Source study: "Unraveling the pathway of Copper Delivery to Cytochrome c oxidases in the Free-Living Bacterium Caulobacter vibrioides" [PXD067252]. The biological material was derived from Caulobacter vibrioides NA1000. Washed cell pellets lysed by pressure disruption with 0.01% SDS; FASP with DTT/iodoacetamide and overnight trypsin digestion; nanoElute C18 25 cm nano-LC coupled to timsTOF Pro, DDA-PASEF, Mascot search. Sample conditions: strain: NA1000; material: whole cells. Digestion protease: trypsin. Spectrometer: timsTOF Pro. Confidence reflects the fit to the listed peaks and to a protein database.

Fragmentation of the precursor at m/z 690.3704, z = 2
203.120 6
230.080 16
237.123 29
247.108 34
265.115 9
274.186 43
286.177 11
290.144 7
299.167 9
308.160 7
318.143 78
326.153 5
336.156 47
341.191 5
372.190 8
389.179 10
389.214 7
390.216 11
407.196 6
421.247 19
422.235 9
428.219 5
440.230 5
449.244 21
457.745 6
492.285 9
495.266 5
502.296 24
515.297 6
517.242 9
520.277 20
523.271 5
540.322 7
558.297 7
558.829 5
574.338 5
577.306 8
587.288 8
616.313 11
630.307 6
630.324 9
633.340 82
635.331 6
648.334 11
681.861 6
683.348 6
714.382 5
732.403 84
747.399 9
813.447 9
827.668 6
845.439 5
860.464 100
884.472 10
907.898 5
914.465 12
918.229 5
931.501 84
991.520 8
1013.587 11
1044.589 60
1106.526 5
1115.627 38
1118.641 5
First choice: YTAIAQVMLDVR (prob. 99%)
Mods: none
Formula: C61H102N16O18S
Precursor mass error: -1.2 ppm
Intensity explained: 78%
Cleavages seen: 9 of 11
Species: Caulobacter vibrioides
Measured neutral mass: 1378.726 Da
Order not fixed by the main ion series: Y1-T2, V11-R12
What each peak is:
m/z 274.186: y(2)
m/z 389.214: y(3)
m/z 502.296: y(4)
m/z 633.340: y(5)
m/z 732.403: y(6)
m/z 860.464: y(7)
m/z 931.501: y(8)
m/z 1044.589: y(9)
m/z 1115.627: y(10)
m/z 265.115: b(2)
m/z 336.156: b(3)
m/z 449.244: b(4)
m/z 520.277: b(5)
m/z 648.334: b(6)
m/z 747.399: b(7)
m/z 991.520: b(9)
m/z 372.190: y(3)-NH3
m/z 616.313: y(5)-NH3
m/z 914.465: y(8)-NH3
m/z 457.745: y(8)-NH3++
m/z 247.108: b(2)-H2O
m/z 318.143: b(3)-H2O
m/z 630.324: b(6)-H2O
m/z 237.123: a(2)
m/z 308.160: a(3)
m/z 421.247: a(4)
m/z 681.861: precursor-NH3++
m/z 286.177: int TAI